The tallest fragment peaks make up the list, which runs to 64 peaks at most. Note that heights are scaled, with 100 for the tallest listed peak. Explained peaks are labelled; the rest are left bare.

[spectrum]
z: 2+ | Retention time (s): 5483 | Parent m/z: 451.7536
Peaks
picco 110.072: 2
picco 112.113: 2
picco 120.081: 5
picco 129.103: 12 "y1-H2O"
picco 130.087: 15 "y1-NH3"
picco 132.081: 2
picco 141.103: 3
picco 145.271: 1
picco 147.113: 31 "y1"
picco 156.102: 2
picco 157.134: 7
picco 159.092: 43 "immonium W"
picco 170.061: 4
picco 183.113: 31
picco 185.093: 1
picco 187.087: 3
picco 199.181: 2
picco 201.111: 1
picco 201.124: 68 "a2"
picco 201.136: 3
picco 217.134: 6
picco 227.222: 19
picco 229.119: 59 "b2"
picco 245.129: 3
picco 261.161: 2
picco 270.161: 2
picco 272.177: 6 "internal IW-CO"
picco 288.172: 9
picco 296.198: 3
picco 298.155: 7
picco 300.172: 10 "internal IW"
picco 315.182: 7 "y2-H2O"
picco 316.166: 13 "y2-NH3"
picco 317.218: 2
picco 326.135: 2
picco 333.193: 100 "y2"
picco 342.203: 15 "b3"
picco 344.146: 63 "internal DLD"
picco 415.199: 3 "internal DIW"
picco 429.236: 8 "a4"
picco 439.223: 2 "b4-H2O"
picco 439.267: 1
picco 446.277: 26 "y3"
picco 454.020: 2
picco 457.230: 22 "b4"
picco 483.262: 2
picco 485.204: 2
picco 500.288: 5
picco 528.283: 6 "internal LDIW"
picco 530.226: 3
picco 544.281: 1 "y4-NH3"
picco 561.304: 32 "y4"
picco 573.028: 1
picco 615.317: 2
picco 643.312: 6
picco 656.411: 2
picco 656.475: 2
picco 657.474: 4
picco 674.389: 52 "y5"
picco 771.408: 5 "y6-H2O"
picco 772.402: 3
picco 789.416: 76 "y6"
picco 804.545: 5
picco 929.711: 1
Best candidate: LDLDIWK [99%]
Matched intensity: 80%
Bond coverage: 6 of 6
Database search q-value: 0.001
From protein: tRNA methyltransferase 10 homolog C (trmt10c, B8JM40)
Measured neutral mass: 901.493 Da
Stretches of unproven order: none

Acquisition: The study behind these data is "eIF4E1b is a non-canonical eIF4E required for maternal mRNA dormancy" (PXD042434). Species sampled: Danio rerio. Peptides were generated by digestion with trypsin. These are HCD spectra.